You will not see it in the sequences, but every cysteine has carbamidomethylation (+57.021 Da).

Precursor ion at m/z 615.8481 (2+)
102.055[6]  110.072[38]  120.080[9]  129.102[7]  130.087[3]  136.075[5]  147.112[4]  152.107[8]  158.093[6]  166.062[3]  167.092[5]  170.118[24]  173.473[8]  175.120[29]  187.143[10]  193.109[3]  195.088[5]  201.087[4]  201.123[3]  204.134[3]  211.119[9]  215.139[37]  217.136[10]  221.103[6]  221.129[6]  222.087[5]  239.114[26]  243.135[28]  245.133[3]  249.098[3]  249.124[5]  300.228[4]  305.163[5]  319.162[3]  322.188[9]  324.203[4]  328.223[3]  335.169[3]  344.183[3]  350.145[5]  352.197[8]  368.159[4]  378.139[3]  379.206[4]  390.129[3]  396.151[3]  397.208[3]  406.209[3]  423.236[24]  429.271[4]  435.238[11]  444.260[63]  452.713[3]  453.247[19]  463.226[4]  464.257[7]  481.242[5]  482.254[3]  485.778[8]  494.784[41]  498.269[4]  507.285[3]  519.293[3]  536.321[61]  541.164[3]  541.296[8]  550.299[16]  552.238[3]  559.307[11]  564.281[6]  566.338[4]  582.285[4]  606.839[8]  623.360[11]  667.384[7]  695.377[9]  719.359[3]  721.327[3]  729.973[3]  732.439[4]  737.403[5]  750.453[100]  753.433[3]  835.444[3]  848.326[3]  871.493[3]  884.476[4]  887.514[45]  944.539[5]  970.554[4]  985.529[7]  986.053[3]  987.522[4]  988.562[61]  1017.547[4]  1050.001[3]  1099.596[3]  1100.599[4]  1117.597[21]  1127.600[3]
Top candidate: IETHK[hydroxyisobutyryl]LTFR
Probability correct: 90%
Calculated mass: 1229.6768 Da | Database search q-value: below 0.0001 | Species: Mus musculus | Residues the ladder does not order: none
Annotated peaks: imm(E) (102.055) | imm(H) (110.072) | imm(F) (120.080) | y1-NH3 (158.093) | y1 (175.120) | int(TH-CO) (211.119) | a2 (215.139) | int(TH-H2O) (221.103) | int(TF-CO) (221.129) | int(TH) (239.114) | b2 (243.135) | int(TF) (249.124) | int(K[hydroxyisobutyryl]L-CO) (300.228) | y2-NH3 (305.163) | y2 (322.188) | int(HK[hydroxyisobutyryl]-CO) (324.203) | int(K[hydroxyisobutyryl]L) (328.223) | b3 (344.183) | int(ETH-H2O) (350.145) | int(HK[hydroxyisobutyryl]) (352.197) | int(ETH) (368.159) | y3-NH3 (406.209) | y3 (423.236) | int(K[hydroxyisobutyryl]LT) (429.271) | y6^2+ (444.260) | a4 (453.247) | b4 (481.242) | y7-H2O^2+ (485.778) | y7^2+ (494.784) | y4-NH3 (519.293) | y4 (536.321) | y8-H2O^2+ (550.299) | y8^2+ (559.307) | p-H2O^2+ (606.839) | a5 (667.384) | b5 (695.377) | y5-H2O (732.439) | y5 (750.453) | y6 (887.514) | y7-H2O (970.554) | y7 (988.562) | y8-H2O (1099.596) | y8-H2O isotope (1100.599) | y8 (1117.597)

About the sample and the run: organism=Mus musculus. The peptides result from digestion with trypsin. For these measurements the instrument was Q Exactive Plus and fragmentation was done by HCD.